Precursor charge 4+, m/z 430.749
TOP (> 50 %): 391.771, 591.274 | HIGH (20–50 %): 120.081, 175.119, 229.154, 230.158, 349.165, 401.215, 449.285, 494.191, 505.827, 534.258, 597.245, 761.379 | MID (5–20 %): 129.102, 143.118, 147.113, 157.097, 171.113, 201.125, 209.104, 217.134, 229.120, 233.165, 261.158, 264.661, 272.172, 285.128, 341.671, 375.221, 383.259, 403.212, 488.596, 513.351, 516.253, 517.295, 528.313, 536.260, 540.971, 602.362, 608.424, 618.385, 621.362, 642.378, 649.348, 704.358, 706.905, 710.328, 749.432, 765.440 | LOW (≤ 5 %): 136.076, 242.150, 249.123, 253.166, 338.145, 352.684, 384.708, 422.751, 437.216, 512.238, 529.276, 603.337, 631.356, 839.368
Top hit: VAHEC[+57.0215]ILDLRPLKR (prob. 99%)
Modified residues: carbamidomethylation on C5
Calculated mass: 1718.9614 Da
Bond coverage: 10 of 13
Measured neutral mass: 1718.967 Da
Order not fixed by the main ion series: L9-R10, P11-K13
Fragment annotation: a2 143.118, b2 171.113, y1 175.119, internal AHE 338.145, y6-NH3^2 383.259, y6^2 391.771, b10^3 403.212, b4 437.216, y7^2 449.285, y8^2 505.827, y4 513.351, y12^3 517.295, y13^3 540.971, b5 597.245, y10^2 642.378, y11^2 706.905, b6 710.328

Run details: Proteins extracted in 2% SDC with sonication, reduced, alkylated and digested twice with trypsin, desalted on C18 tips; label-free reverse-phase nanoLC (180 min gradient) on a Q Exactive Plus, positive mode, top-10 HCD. Conditions of this sample: organism: Synechococcus; treatment: cyanophage infection. Proteolytic enzyme: trypsin. Fragmentation: HCD.